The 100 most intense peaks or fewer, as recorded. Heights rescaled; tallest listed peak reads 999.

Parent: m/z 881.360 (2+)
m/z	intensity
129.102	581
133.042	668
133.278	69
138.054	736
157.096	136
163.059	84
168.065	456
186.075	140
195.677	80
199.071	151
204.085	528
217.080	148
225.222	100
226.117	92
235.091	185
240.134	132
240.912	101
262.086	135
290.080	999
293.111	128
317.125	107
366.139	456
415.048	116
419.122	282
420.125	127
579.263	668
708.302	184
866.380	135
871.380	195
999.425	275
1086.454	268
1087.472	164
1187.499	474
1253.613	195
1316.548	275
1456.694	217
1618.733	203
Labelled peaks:
235.09 y(2) +TD
579.26 y(5) +KTD
708.30 y(6) +E
999.43 y(9) +GAY
1086.45 y(10) +S
1187.50 y(11) +T
1316.55 y(12) +E
157.10 b(2) +GV
317.13 b(3) +C[+57.0215]
217.08 y(2)-18
129.10 a(2)
419.12 C[+57.0215]EE internal
133.04 immonium C(cam)
420.13 C[+57.0215]EE internal+i
Top hit: GVC[+57.0215]EETSGAYEKTDTD, 99%
Modified residues: carbamidomethylation on C3 | Formula: C70H108N18O33S | Explained intensity: 44% | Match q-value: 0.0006 | From protein: Protein AMBP (AMBP, P02760) | Species: Homo sapiens | Measured neutral mass: 1760.705 Da | Cleavage: one end was not made by the enzyme | Residues whose order the peaks leave open: G1-V2, G8-Y10, K12-D14, T15-D16

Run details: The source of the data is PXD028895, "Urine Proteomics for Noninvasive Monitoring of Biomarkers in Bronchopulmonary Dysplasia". The analysed material came from Homo sapiens. Recorded for this sample: material: urine; time: within 72 hours of birth; extract: MStern Blotting tryptic digest. Peptides were produced with trypsin as the protease. Instrument: Q Exactive, HCD.